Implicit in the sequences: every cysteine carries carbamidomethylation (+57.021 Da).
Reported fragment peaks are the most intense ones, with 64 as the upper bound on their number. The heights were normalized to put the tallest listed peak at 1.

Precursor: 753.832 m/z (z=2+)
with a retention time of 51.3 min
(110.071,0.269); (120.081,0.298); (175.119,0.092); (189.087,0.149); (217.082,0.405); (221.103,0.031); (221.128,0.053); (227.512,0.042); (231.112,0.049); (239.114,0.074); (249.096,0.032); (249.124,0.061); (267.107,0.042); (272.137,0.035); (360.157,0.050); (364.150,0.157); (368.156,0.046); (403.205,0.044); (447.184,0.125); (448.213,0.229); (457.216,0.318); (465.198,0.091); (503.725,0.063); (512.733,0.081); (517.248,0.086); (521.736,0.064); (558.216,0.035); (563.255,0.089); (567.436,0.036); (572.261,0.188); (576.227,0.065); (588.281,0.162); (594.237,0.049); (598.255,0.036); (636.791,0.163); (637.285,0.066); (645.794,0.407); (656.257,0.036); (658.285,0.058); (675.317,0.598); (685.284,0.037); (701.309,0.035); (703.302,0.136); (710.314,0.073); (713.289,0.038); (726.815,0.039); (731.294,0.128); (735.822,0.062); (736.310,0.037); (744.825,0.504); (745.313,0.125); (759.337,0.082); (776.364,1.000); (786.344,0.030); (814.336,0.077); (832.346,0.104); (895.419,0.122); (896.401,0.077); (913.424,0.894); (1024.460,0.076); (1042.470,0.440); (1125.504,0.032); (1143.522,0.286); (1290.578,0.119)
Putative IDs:
1. SEFTEHTSANNNR [confident]
Mods: none | Formula: C60H91N21O25 | Calculated monoisotopic mass: 1505.6495 Da | Intensity explained: 95% | Source protein: Single-stranded DNA-binding protein RIM1, mitochondrial (RIM1, P32445) | Protein positions: 30-42 | Measured neutral mass: 1505.649 Da | Cleavage: one end was not made by the enzyme | Order not fixed by the main ion series: none
Identified fragments: 110.071 imm(H), 120.081 imm(F), 175.119 y1, 189.087 a2, 217.082 b2, 221.103 internal-HT-H2O, 221.128 internal-FT-CO, 231.112 internal-FT-H2O, 239.114 internal-HT, 249.096 internal-EH-H2O, 249.124 internal-FT, 267.107 internal-EH, 272.137 y2-NH3, 364.150 b3, 368.156 internal-TEH, 403.205 y3, 447.184 b4-H2O, 448.213 y8-H2O++, 457.216 y8++, 465.198 b4, 512.733 y9-H2O++, 517.248 y4, 521.736 y9++, 563.255 y10-H2O++, 572.261 y10++, 576.227 b5-H2O, 588.281 y5, 594.237 b5, 636.791 y11-H2O++, 637.285 y11-NH3++, 645.794 y11++, 658.285 y6-NH3, 675.317 y6, 701.309 y12-H2O++, 703.302 a6, 710.314 y12++, 713.289 b6-H2O, 731.294 b6, 744.825 parent-H2O++, 745.313 parent-NH3++, 759.337 y7-NH3, 776.364 y7, 814.336 b7-H2O, 832.346 b7, 895.419 y8-H2O, 896.401 y8-NH3, 913.424 y8, 1024.460 y9-H2O, 1042.470 y9, 1125.504 y10-H2O, 1143.522 y10, 1290.578 y11

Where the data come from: This one is from Saccharomyces cerevisiae. Conditions of this sample: material: mitochondria. The sample was digested using trypsin. The peptides were measured on Orbitrap Exploris 480.